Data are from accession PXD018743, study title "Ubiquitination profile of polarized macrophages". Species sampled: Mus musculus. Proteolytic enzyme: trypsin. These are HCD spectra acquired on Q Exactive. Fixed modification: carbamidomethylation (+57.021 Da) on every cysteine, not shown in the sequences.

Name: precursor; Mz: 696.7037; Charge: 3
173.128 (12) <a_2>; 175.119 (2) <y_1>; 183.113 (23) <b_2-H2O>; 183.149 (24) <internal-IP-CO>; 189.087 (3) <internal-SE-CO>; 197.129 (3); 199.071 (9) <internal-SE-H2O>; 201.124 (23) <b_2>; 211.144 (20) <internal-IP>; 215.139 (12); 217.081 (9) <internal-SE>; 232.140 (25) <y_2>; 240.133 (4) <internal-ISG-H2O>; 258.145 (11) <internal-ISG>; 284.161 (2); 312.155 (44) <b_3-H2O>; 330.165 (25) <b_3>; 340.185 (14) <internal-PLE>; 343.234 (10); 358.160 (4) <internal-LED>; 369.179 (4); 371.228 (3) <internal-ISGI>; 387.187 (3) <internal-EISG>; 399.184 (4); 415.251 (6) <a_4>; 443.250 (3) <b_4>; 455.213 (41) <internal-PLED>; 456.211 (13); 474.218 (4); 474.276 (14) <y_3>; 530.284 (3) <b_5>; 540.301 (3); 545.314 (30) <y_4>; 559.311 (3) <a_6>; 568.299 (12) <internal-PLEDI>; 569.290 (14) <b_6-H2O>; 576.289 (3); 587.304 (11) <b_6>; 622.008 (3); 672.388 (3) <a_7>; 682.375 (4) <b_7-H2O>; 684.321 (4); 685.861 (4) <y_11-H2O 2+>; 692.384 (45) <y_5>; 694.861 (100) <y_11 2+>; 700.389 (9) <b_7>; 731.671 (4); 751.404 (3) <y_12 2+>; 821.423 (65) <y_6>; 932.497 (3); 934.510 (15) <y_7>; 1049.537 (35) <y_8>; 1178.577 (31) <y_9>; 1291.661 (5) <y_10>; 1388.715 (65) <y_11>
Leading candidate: LSEISGIPLEDIEFAK[GG]GR
Est. probability: 0.99
Next best: none
PTMs: a diglycine remnant of ubiquitin on K16 | Formula: C92H150N24O31 | Monoisotopic mass: 2087.0899 Da | Precursor error: -0.3 ppm | Bonds covered: 16 of 17 | Organism: Mus musculus | Order not shown by the fragments: L1-S2